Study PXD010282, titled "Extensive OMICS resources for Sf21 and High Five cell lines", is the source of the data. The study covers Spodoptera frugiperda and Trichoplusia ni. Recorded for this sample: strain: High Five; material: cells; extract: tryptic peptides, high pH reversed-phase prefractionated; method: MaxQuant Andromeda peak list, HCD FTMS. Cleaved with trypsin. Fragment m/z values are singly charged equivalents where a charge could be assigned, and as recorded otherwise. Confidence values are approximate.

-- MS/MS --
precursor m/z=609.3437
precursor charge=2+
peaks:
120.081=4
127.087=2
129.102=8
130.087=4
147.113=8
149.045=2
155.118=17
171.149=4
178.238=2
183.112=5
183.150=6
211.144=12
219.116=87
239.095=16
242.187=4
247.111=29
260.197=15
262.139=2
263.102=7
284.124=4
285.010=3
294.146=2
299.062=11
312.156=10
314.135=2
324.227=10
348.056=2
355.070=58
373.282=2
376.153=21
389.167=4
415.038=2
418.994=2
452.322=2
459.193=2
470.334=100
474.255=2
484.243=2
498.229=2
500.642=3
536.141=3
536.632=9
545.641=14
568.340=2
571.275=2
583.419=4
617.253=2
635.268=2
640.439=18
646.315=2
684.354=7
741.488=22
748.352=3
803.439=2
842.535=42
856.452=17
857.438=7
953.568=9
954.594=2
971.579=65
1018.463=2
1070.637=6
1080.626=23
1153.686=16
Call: M(+15.99)VETTGIPLLK
ID confidence: 99%
Also possible: none close
Modified residues: oxidation on M1; Elemental formula: C54H96N12O17S; Calculated monoisotopic mass: 1216.6737 Da; Precursor mass error: -0.7 ppm; From protein: Uncharacterized protein LOC113495921 (LOC113495921, A0A7E5VR17); Order taken from the database: none
Assignments:
  129.10 y1-H2O
  130.09 y1-NH3
  147.11 y1
  183.11 b2-CH4SO
  183.15 IP-CO internal
  211.14 IP internal
  219.12 a2
  242.19 y2-H2O
  247.11 b2
  260.20 y2
  312.16 b3-CH4SO
  324.23 IPL internal
  373.28 y3
  376.15 b3
  389.17 ETTG internal
  452.32 y4-H2O
  459.19 b4-H2O
  470.33 y4
  571.28 b6-CH4SO
  583.42 y5
  617.25 b6-H2O
  635.27 b6
  640.44 y6
  684.35 b7-CH4SO
  741.49 y7
  748.35 b7
  842.54 y8
  953.57 y9-H2O
  971.58 y9
  1070.64 y10